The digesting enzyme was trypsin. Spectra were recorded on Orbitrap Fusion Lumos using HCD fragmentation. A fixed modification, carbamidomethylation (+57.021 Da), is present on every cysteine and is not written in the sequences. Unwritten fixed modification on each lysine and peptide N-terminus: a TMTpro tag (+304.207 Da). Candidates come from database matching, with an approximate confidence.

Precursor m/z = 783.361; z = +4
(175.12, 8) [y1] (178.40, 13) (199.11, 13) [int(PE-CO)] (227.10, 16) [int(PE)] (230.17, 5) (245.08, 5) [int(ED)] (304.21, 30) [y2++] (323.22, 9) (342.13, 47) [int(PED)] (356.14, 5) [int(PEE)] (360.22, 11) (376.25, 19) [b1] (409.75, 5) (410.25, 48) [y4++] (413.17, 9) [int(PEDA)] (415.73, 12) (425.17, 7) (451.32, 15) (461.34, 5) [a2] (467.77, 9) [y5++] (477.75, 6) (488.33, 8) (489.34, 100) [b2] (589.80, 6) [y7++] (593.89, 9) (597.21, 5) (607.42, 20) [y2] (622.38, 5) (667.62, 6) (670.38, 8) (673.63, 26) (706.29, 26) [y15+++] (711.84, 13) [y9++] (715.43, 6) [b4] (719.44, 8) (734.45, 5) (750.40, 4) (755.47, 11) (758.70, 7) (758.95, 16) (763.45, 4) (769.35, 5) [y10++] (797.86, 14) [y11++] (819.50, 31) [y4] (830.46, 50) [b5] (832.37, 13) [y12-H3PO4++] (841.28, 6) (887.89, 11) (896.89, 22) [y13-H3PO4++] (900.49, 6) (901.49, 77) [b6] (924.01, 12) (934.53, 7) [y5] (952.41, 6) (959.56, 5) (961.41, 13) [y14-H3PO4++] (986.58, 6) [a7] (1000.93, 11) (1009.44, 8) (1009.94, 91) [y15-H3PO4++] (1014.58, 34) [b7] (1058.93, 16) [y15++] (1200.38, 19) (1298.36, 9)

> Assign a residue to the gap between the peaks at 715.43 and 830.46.
It works out to 115.03, which fits aspartate (D) (residue mass 115.03).

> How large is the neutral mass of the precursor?
The value is 3129.415 Da, the product of (m/z − 1.00728) and 4.

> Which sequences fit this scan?
AIPEDAIPEES[+79.9663]GDEDEDDPDKR
P(correct): 0.99

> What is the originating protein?
Histone deacetylase 1 (HDAC1, Q13547), residues 383 to 404.